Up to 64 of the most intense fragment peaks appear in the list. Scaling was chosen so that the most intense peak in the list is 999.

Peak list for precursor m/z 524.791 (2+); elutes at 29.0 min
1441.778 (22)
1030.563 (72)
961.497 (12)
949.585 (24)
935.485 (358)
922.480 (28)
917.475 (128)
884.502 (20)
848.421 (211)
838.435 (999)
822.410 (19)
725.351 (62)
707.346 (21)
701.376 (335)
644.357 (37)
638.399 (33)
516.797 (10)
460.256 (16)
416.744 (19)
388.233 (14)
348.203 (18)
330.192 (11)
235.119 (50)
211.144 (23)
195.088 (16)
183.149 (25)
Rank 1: IPHGMRPQL (very strong)
PTMs: none | Intensity explained: 77% | Backbone bonds with an ion: 5 of 8 | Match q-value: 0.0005 | From protein: Small G protein signaling modulator 3 (SGSM3, Q96HU1) | Position in protein: 115-123 | Taxon: Homo sapiens | Observed mass: 1047.567 Da
Peaks accounted for:
1441.778 (22) = ?
1030.563 (72) = ?
961.497 (12) = ?
949.585 (24) = ?
935.485 (358) = y8
922.480 (28) = ?
917.475 (128) = b8
884.502 (20) = ?
848.421 (211) = ?
838.435 (999) = y7
822.410 (19) = ?
725.351 (62) = ?
707.346 (21) = ?
701.376 (335) = y6
644.357 (37) = y5
638.399 (33) = ?
516.797 (10) = ?
460.256 (16) = ?
416.744 (19) = ?
388.233 (14) = ?
348.203 (18) = b3
330.192 (11) = b3-H2O
235.119 (50) = int. PH
211.144 (23) = b2
195.088 (16) = int. HG
183.149 (25) = a2

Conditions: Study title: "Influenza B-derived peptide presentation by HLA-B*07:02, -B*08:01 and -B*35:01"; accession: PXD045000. This one is from Homo sapiens. Which protease was used? None; the peptides were measured undigested. For these measurements the instrument was Q Exactive.